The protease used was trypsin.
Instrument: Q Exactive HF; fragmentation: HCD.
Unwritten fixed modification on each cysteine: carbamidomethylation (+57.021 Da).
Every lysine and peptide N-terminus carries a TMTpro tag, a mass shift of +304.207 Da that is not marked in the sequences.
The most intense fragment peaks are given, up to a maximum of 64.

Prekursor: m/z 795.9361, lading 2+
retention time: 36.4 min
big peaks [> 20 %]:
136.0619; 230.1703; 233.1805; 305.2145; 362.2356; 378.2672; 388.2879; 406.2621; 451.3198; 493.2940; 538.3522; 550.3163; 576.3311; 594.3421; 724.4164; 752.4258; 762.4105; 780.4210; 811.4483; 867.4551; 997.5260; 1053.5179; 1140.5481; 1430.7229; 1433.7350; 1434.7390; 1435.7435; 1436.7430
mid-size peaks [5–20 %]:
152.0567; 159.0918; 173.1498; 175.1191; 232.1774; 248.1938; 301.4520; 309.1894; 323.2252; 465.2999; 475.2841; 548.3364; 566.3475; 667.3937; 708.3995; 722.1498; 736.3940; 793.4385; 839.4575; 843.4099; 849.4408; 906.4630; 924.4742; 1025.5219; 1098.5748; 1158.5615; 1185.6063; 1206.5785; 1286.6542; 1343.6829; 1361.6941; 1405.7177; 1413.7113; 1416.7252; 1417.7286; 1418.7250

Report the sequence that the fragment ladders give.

Precursor m/z 795.9361 at 2+ works out to 1589.858 Da neutral mass.

The y ladder begins at 19.018 (water plus a proton) and is read from the C-terminus:
y1 451.3198: +432.3020 = K(+304.21)
y2 538.3522: +87.0324 = S
y3 667.3937: +129.0415 = E
y4 724.4164: +57.0227 = G
y5 811.4483: +87.0319 = S
y6 997.5260: +186.0777 = W
y7 1098.5748: +101.0488 = T
y8 1185.6063: +87.0315 = S
What remains between the final y ion and the whole peptide (MH+)? 405.26 = T with the terminal +304.21

b ladder, read from the N-terminal end, beginning with a proton (1.007):
b1 406.2621: +405.2548 = T with the terminal +304.21
b2 493.2940: +87.0319 = S
b3 594.3421: +101.0481 = T
b4 780.4210: +186.0789 = W
b5 867.4551: +87.0341 = S
b6 924.4742: +57.0191 = G
b7 1053.5179: +129.0437 = E
b8 1140.5481: +87.0302 = S
From the last b ion to the whole peptide (MH+ - H2O): 432.31 = K(+304.21)

TSTWSGESK matches; calculated mass 1589.855 Da.

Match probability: 0.99
Ions assigned:
* 451.3198 = y1+ +K
* 538.3522 = y2+ +S
* 667.3937 = y3+ +E
* 724.4164 = y4+ +G
* 811.4483 = y5+ +S
* 997.5260 = y6+ +W
* 1098.5748 = y7+ +T
* 1185.6063 = y8+ +S
* 406.2621 = b1+ +T
* 493.2940 = b2+ +S
* 594.3421 = b3+ +T
* 780.4210 = b4+ +W
* 867.4551 = b5+ +S
* 924.4742 = b6+ +G
* 1053.5179 = b7+ +E
* 1140.5481 = b8+ +S
* 793.4385 = y5-H2O+
* 475.2841 = b2-H2O+
* 576.3311 = b3-H2O+
* 762.4105 = b4-H2O+
* 849.4408 = b5-H2O+
* 906.4630 = b6-H2O+
* 378.2672 = a1+
* 465.2999 = a2+
* 566.3475 = a3+
* 752.4258 = a4+
* 839.4575 = a5+
* 1025.5219 = a7+
* 159.0918 = immonium W
* 305.2145 = whole tag